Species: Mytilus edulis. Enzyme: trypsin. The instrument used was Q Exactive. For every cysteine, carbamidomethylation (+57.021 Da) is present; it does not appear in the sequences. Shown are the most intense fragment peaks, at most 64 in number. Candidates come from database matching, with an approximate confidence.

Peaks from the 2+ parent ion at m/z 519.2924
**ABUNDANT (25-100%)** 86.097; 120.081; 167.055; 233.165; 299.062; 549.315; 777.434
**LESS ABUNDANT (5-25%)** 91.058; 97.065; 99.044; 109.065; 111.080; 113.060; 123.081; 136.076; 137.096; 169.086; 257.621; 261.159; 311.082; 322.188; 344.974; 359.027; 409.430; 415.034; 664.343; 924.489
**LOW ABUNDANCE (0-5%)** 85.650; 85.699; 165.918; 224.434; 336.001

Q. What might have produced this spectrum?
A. LFIDNIFR (prob. 99%)

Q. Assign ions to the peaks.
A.
322.188	y2
549.315	y4
664.343	y5
777.434	y6
924.489	y7
261.159	b2
233.165	a2
86.097	imm(L/I)
120.081	imm(F)

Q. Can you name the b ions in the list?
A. b2.

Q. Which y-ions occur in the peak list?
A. y2, y4, y5, y6 and y7.